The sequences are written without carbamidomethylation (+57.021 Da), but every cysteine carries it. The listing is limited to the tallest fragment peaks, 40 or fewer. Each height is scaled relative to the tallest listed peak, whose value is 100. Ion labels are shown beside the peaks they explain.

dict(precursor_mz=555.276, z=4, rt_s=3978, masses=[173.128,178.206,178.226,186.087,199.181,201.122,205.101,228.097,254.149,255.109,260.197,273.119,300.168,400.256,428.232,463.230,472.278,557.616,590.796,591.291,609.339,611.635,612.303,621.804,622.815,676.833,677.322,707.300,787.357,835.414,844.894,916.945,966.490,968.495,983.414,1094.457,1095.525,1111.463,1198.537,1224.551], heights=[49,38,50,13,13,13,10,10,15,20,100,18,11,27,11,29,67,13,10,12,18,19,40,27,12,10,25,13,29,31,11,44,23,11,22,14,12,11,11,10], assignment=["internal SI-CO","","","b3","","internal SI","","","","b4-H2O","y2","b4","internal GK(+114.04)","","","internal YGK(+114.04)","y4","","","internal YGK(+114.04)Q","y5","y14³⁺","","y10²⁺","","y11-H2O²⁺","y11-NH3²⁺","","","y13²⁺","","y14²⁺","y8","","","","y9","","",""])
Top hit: GGASIYGK(+114.04)QFEDELHPDLK 99%
Formula: C98H148N26O33 | Intensity explained: 59% | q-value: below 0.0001

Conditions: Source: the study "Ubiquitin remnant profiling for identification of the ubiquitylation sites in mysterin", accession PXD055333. The sample originates from Homo sapiens. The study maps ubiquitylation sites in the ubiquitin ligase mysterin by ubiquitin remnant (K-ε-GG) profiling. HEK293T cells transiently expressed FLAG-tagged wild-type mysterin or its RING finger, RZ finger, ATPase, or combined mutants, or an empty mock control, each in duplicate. Recorded for this sample: strain: HEK293T; material: cells; extract: K-ε-GG ubiquitin remnant peptide enrichment. Proteolysis was carried out with trypsin. The spectra come from Orbitrap Fusion Lumos, and fragmentation was by HCD.